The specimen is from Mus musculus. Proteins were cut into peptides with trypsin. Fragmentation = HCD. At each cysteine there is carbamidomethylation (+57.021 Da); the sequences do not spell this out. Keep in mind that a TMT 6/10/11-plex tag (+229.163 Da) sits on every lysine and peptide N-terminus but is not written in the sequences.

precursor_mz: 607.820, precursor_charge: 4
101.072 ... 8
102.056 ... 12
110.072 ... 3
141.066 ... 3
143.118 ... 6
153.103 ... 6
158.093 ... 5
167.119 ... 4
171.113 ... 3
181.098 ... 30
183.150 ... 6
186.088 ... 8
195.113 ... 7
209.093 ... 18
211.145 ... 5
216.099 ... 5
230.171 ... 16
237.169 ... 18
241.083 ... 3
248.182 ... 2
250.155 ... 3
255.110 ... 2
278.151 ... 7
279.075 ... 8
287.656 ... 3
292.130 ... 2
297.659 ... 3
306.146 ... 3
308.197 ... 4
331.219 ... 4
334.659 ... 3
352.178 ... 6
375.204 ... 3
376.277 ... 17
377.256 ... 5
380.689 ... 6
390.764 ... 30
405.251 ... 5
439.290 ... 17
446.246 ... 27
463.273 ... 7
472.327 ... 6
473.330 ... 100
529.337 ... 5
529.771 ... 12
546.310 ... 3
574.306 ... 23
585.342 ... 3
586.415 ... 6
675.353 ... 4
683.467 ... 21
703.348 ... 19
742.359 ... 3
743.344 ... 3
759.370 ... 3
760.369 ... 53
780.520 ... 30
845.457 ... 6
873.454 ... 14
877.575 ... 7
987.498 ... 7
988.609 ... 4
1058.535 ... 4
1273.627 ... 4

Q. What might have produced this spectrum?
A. TDQEGLNASQPT[Phospho]PPPLPK
Conf.: 98%
Also possible: none close

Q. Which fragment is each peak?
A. 376.277 y(1)+ +K, 473.330 y(2)+ +P, 237.169 y(2)++, 586.415 y(3)+ +L, 683.467 y(4)+ +P, 780.520 y(5)+ +P, 390.764 y(5)++, 877.575 y(6)+ +P, 439.290 y(6)++, 331.219 b(1)+ +T, 446.246 b(2)+ +D, 574.306 b(3)+ +Q, 703.348 b(4)+ +E, 760.369 b(5)+ +G, 873.454 b(6)+ +L, 987.498 b(7)+ +N, 1058.535 b(8)+ +A, 1273.627 b(10)+ +SQ, 529.337 y(8)-H3PO4++, 742.359 b(5)-H2O+, 743.344 b(5)-NH3+, 546.310 a(3)+, 675.353 a(4)+, 845.457 a(6)+, 143.118 int(GL-CO), 158.093 int(NA-CO), 167.119 int(PP-CO), 171.113 int(GL), 183.150 int(PL-CO), 186.088 int(NA), 195.113 int(PP), 211.145 int(PL), 216.099 int(SQ), 279.075 int(PT[Phospho]), 308.197 int(PPL), 405.251 int(PPPL), 101.072 imm Q, 102.056 imm E, 230.171 cleaved tag

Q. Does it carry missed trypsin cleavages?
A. No missed cleavages.

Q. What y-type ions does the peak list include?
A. y1, y2, y3, y4, y5 and y6.

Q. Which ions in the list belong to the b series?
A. b1, b2, b3, b4, b5, b6, b7, b8 and b10.